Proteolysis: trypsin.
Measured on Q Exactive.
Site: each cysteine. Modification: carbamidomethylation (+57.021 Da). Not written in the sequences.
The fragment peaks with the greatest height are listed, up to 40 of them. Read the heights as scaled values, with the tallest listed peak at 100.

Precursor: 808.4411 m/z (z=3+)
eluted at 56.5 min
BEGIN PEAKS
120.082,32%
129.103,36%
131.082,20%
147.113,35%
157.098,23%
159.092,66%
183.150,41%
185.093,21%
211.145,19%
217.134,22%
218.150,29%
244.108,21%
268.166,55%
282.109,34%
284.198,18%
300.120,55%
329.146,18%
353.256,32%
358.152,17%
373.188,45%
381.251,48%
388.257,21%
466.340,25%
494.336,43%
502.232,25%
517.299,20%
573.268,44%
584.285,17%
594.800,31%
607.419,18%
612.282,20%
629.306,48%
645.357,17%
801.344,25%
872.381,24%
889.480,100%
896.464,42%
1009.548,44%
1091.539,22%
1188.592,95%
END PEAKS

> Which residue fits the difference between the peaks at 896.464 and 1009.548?
Observed 113.084, residue mass 113.084, matched to leucine or isoleucine (L/I).

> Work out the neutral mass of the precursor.
That works out to 2422.301 Da: (m/z − 1.00728) × 3.

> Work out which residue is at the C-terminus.
Lysine (K)

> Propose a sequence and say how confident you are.
- SAGWNIPIGLLLPSDPFQEAVAK (confidence 99%)

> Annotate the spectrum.
147.11 [y1], 218.15 [y2], 388.26 [y4], 517.30 [y5], 645.36 [y6], 889.48 [y8], 1091.54 [y10], 1188.59 [y11], 594.80 [y11²⁺], 629.31 [b6], 896.46 [b9], 1009.55 [b10], 129.10 [y1-H2O], 612.28 [b6-NH3], 131.08 [a2], 157.10 [int(PS-CO)], 183.15 [int(IP-CO)], 185.09 [int(PS)], 211.15 [int(IP)], 244.11 [int(GW)], 268.17 [int(PIG)], 282.11 [int(PSD-H2O)], 284.20 [int(IGL)], 300.12 [int(PSD)], 329.15 [int(QEA)], 358.15 [int(GWN)], 373.19 [int(PFQ)], 381.25 [int(IPIG)], 494.34 [int(PIGLL)], 502.23 [int(PFQE)], 573.27 [int(PFQEA)], 607.42 [int(PIGLLL)], 120.08 [Imm-F], 159.09 [Imm-W]

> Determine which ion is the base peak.
What appears at m/z 889.480 is y8, namely the last 8 residues (PFQEAVAK), charge 1+.

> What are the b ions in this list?
b6, b9 and b10.